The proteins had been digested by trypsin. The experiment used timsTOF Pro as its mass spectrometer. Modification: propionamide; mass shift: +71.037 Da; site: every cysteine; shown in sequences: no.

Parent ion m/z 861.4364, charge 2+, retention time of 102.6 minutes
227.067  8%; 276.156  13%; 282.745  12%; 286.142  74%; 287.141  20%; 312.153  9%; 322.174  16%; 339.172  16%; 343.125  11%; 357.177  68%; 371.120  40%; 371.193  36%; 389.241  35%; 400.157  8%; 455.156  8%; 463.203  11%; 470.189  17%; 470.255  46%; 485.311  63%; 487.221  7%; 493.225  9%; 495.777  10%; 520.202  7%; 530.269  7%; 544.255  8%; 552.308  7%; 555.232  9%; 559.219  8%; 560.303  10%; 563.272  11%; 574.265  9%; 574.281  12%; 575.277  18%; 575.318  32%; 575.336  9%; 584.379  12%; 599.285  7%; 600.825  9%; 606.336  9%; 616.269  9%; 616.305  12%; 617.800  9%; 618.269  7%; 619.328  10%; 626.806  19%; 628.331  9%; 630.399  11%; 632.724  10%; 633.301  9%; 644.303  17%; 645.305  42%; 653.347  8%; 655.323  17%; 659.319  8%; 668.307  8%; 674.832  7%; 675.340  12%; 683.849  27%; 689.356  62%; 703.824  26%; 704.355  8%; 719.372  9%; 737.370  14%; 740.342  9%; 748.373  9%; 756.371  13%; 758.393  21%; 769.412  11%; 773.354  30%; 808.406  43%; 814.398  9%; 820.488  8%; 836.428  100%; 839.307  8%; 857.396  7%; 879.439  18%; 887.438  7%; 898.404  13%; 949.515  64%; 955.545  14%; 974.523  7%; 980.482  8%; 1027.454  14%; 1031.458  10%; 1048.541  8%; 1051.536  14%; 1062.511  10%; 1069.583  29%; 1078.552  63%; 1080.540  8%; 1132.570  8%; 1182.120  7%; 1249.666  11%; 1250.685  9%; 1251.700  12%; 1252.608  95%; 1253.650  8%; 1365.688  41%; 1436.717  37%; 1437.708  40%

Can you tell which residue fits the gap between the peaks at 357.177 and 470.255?
The observed gap, 113.078, agrees with the residue mass of leucine or isoleucine (L/I), 113.084.

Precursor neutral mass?
1720.858 Da = 2 × (m/z − 1.00728).

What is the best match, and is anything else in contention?
DAVALCELFNWLEK [confident, 99%]

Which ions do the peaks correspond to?
y2+ 276.156
y3+ 389.241
y4+ 575.318
y5+ 689.356
y6+ 836.428
y7+ 949.515
y8+ 1078.552
y9+ 1252.608
y9++ 626.806
y10+ 1365.688
y11+ 1436.717
b3+ 286.142
b4+ 357.177
b5+ 470.255
b6+ 644.303
b7+ 773.354
y9-H2O++ 617.800
y10-NH3++ 674.832
b4-H2O+ 339.172
int LCEL 530.269
y11+ iso1 1437.708